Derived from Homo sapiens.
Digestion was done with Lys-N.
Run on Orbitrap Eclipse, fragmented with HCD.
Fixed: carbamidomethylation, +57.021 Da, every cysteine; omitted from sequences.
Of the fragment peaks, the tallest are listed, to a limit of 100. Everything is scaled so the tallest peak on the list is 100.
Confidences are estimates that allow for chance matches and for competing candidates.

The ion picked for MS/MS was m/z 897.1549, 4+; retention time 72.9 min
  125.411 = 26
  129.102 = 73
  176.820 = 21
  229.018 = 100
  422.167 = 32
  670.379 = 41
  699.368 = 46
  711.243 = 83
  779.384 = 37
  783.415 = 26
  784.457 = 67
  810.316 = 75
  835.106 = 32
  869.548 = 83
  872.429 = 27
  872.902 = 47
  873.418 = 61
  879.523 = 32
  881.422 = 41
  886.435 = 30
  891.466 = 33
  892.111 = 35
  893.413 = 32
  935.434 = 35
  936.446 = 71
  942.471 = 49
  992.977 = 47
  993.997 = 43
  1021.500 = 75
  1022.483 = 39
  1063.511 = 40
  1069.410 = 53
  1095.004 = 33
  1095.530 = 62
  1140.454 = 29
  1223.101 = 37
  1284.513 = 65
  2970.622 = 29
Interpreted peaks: 711.243 = y5, 1021.500 = b19^2, 810.316 = y6, 129.102 = y1-H2O, 936.446 = b17^2, 1284.513 = y11, 1069.410 = y8, 992.977 = b18^2, 699.368 = b13^2, 779.384 = b14^2, 1095.004 = b20^2, 422.167 = y3, 1140.454 = y9, 872.429 = b16^2
Call: KNVAGDGVNRCILCGEQLGM(ox)LGSACVVCEDCK
Match confidence: 90%
Modified residues: oxidation on M20 | Chemical formula: C142H241N45O51S6 | Error: -1.9 ppm | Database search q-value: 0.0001 | Source protein: Rabphilin-3A (RPH3A, Q9Y2J0) | Protein positions: 88-119 | Precursor neutral mass: 3584.590 Da